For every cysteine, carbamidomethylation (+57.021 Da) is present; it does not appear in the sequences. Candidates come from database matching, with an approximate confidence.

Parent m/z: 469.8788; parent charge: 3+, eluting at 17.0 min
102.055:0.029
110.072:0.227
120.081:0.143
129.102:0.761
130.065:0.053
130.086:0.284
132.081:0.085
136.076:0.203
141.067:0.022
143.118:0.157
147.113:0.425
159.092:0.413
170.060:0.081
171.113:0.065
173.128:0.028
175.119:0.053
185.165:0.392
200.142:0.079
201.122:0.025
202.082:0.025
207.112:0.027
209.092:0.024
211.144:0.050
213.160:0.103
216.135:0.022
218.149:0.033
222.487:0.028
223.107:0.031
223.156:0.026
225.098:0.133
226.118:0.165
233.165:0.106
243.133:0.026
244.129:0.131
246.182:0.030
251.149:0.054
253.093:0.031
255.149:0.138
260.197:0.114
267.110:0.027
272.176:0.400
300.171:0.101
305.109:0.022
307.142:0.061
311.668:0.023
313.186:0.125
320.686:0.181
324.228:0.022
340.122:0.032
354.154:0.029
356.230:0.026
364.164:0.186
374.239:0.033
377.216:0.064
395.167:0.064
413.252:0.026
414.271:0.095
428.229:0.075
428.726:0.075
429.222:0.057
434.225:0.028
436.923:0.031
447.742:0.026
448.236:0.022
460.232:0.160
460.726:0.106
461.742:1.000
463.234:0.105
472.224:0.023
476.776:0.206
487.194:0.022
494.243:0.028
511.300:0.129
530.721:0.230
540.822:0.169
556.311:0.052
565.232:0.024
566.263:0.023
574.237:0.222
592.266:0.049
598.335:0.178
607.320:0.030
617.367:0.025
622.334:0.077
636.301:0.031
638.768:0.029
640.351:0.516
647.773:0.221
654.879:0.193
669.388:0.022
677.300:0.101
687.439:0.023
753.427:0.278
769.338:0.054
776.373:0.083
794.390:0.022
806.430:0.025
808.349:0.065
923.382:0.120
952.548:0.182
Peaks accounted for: 102.055: imm E, 110.072: imm H, 120.081: imm F, 129.102: y1-H2O, 130.086: y1-NH3, 147.113: y1, 233.165: a2, 243.133: b4 2+, 307.142: y2, 340.122: int(SHD), 364.164: y3, 463.234: y4, 487.194: int(FSHD), 530.721: y9 2+, 565.232: y10-H2O 2+, 574.237: y10 2+, 592.266: y5, 638.768: y11-H2O 2+, 647.773: y11 2+, 808.349: y7, 923.382: y8
Leading candidate: IFSHDSEEVGCK (0.99)
Molecular formula: C59H90N16O22S
Explained intensity: 29%
Bond coverage: 10 of 11
From protein: S-formylglutathione hydrolase (PSYICH_LOCUS8679, A0A9P0D085)
Location: 18-29
Precursor neutral mass: 1406.615 Da

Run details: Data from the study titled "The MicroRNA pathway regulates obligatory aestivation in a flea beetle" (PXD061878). In terms of species, the sample is from Psylliodes chrysocephalus. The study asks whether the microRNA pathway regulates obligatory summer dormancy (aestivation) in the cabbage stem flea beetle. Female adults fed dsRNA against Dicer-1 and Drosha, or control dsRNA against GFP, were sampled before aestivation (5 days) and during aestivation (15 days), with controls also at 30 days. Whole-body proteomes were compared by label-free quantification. Conditions of this sample: material: whole body, adult females (pool of 4). Peptides were generated by digestion with trypsin. Measured on Q Exactive (HCD).